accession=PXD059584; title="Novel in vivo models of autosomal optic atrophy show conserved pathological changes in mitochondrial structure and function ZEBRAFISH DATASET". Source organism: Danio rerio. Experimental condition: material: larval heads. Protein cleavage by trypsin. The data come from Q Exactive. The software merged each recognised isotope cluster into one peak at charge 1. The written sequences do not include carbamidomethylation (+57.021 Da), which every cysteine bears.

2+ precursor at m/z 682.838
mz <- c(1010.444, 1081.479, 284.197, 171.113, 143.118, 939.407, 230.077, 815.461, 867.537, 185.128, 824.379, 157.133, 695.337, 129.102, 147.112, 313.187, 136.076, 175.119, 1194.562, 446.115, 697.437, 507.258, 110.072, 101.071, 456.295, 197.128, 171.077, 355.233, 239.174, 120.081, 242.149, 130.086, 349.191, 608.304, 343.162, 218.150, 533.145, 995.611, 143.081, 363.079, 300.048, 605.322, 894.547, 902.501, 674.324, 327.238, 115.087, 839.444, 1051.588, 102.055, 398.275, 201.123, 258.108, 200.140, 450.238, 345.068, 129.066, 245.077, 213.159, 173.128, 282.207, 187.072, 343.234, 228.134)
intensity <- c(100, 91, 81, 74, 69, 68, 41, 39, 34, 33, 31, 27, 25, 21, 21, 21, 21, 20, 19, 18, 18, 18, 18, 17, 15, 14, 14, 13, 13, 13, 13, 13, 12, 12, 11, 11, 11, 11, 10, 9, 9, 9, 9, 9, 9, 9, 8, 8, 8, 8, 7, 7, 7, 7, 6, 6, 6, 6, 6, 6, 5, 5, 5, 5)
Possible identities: {"GILAADESTGTMAK": "very strong, 99%"}
Calculated monoisotopic mass: 1363.6653 Da
Intensity explained: 64%
Cleavages seen: 12 of 13
Protein: Fructose-bisphosphate aldolase B (aldob, Q8JH71)
Residues: 29-42
Taxon: Danio rerio
Order not shown by the fragments: G1-I2
Marked peaks: 102.055 (Imm-E) | 115.087 (int AA-CO) | 129.102 (y1-H2O) | 130.086 (y1-NH3) | 143.081 (int AA) | 143.118 (a2) | 147.112 (y1) | 157.133 (int LA-CO) | 171.113 (b2) | 185.128 (int LA) | 187.072 (int AD) | 200.140 (y2-H2O) | 201.123 (y2-NH3) | 218.150 (y2) | 245.077 (int DE) | 258.108 (int AAD) | 284.197 (b3) | 327.238 (a4) | 349.191 (y3) | 355.233 (b4) | 450.238 (y4) | 507.258 (y5) | 608.304 (y6) | 674.324 (precursor-NH3²⁺) | 695.337 (y7) | 824.379 (y8) | 939.407 (y9) | 1010.444 (y10) | 1081.479 (y11) | 1194.562 (y12)